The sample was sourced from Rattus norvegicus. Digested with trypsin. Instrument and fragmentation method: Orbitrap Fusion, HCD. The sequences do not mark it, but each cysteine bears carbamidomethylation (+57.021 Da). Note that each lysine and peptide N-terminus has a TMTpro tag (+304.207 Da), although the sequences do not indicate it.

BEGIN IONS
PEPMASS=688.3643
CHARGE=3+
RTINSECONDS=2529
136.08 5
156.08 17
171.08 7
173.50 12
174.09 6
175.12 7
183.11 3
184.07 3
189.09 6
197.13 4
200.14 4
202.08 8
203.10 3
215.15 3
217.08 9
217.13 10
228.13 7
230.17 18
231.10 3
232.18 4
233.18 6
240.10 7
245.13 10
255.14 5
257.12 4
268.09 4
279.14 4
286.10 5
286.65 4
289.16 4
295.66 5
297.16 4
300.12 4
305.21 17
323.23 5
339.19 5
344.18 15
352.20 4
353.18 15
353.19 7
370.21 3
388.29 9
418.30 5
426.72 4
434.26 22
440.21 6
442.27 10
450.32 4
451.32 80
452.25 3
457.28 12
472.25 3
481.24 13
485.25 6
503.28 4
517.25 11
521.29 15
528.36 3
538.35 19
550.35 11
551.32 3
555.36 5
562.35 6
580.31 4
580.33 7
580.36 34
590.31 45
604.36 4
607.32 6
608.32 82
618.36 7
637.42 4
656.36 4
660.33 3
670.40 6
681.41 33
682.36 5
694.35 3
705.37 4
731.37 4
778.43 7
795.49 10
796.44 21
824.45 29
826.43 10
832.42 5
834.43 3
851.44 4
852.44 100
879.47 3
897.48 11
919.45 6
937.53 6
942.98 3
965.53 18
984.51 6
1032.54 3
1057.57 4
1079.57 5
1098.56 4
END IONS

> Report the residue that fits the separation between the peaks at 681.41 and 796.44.
The interval measures 115.03 and matches aspartate (D), residue mass 115.03.

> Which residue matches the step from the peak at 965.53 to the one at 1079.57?
The residue mass of asparagine (N) is 114.04, which matches the gap of 114.04.

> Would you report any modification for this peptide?
None to report.

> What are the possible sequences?
- ESSPFINSTDTEK (prob. 99%)

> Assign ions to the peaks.
ST-H2O internal = 171.08, NS-CO internal = 174.09, NS-H2O internal = 184.07, ST internal = 189.09, IN-CO internal = 200.14, NS internal = 202.08, TE-CO internal = 203.10, TD internal = 217.08, PF-CO internal = 217.13, IN internal = 228.13, TE internal = 231.10, PF internal = 245.13, tag ion = 305.21, b1+ = 434.26, y1+ = 451.32, PFIN internal = 472.25, b2-H2O+ = 503.28, b2+ = 521.29, y2-H2O+ = 562.35, a3+ = 580.33, y2+ = 580.36, b3-H2O+ = 590.31, b3+ = 608.32, PFINST internal = 660.33, y3+ = 681.41, prec-H2O+++ = 682.36, b4+ = 705.37, y4-H2O+ = 778.43, y4+ = 796.44, a5+ = 824.45, b5-H2O+ = 834.43, b5+ = 852.44, y5-H2O+ = 879.47, y5+ = 897.48, a6+ = 937.53, b6+ = 965.53, y6+ = 984.51, b7+ = 1079.57, y7+ = 1098.56